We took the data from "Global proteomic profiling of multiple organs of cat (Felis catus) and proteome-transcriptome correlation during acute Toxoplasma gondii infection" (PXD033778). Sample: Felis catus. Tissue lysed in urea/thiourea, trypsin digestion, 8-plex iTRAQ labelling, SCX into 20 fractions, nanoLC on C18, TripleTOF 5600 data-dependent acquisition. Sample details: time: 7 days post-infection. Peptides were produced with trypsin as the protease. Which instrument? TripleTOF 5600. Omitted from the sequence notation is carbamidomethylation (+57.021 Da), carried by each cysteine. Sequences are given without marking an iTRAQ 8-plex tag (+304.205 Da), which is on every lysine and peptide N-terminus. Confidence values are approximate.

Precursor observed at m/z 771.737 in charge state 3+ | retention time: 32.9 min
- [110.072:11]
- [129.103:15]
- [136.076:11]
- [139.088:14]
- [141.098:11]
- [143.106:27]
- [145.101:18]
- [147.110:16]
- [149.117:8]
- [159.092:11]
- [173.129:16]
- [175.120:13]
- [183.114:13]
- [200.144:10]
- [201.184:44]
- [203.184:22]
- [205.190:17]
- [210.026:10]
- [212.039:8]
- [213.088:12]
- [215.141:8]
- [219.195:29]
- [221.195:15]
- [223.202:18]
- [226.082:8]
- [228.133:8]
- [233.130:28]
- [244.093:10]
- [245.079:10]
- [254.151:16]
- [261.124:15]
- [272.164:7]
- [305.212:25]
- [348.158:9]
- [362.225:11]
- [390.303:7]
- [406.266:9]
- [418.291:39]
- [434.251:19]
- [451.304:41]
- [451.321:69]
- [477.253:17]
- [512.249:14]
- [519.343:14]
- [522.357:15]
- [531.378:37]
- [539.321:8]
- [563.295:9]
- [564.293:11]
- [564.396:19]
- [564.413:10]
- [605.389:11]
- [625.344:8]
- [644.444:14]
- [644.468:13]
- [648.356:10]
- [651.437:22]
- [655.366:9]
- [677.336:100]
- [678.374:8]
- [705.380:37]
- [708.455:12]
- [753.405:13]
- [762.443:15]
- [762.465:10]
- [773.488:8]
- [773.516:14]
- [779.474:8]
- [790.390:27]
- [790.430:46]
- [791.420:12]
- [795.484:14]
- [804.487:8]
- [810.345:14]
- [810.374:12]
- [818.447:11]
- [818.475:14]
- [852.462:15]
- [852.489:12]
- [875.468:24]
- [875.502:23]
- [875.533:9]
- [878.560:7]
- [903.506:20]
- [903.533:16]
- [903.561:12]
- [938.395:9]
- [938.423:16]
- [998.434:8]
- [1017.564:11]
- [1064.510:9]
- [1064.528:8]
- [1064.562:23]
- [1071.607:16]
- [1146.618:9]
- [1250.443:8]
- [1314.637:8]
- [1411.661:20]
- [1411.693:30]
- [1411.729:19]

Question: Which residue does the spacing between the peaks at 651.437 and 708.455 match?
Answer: With a residue mass of 57.021, glycine (G) matches the gap of 57.018.

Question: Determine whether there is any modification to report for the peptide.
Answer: None.

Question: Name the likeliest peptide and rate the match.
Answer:
1. LLLEEDENEESGSIK, probability 0.90

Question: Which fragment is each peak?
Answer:
451.321,y1
418.291,b1
531.378,b2
1411.693,y10
305.212,cleaved tag
651.437,y3
564.396,y2
773.516,b4
795.484,y5
644.468,b3
708.455,y4
1017.564,b6
1146.618,b7
390.303,a1

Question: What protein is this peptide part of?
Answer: J domain-containing protein (DNAJC13, A0ABI8A840), residues 840 to 854.